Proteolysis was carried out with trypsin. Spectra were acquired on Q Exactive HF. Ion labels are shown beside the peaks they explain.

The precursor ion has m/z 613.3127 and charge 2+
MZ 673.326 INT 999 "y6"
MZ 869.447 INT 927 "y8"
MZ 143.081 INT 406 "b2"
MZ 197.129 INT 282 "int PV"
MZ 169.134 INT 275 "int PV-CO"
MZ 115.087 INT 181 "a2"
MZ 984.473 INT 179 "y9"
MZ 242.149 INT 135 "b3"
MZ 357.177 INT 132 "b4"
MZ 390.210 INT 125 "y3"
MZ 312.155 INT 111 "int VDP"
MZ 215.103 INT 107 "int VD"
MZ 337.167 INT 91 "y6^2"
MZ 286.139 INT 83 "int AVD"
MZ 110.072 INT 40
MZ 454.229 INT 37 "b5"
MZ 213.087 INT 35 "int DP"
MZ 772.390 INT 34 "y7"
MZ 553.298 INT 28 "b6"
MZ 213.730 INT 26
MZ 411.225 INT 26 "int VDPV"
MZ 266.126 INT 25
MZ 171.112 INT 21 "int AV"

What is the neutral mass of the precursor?
1224.611 Da = 2 × (m/z − 1.00728).

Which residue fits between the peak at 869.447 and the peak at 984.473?
It works out to 115.026, which fits aspartate (D) (residue mass 115.027).

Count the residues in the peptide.
12 residues long.

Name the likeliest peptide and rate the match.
{"AAVDPVPADNTR": "99%"}

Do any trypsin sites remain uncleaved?
No missed cleavages.

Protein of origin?
Short chain dehydrogenase (MTE01_16880, A0A4Y3QM47, Microbacterium testaceum), residues 232 to 243 (other genes whose proteins hold it: 5).

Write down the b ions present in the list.
b2, b3, b4, b5 and b6.

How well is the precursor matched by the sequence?
The error is +0.8 ppm relative to the theoretical m/z of 613.3122.